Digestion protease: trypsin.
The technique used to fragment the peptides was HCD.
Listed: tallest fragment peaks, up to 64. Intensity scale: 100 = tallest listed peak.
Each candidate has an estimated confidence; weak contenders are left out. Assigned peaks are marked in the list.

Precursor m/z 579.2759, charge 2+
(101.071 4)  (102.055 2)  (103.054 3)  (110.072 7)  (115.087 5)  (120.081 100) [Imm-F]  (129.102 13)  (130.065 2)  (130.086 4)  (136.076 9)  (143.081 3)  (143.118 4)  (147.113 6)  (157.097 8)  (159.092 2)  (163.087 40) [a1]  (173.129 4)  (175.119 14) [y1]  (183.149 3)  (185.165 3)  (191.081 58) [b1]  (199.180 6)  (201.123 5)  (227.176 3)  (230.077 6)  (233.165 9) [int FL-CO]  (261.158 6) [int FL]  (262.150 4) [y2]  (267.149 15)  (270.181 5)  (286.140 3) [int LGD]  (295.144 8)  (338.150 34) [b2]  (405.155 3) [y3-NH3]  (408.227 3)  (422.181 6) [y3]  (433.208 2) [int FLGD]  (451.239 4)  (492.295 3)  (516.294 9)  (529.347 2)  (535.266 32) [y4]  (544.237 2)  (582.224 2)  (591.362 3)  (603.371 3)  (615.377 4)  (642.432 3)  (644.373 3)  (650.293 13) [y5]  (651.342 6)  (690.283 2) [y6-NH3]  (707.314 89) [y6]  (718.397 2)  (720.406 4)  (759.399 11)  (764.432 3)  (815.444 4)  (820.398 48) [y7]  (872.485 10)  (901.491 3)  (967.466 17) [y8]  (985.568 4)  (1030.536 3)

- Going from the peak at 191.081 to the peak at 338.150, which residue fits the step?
  Peak-to-peak difference 147.069; matches phenylalanine (F), residue mass 147.068.

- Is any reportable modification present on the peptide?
  The answer is yes: carbamylation on the N-terminus and carbamidomethylation on C7.

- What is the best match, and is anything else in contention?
  (carb)-FFLGDLC(cam)SR, very high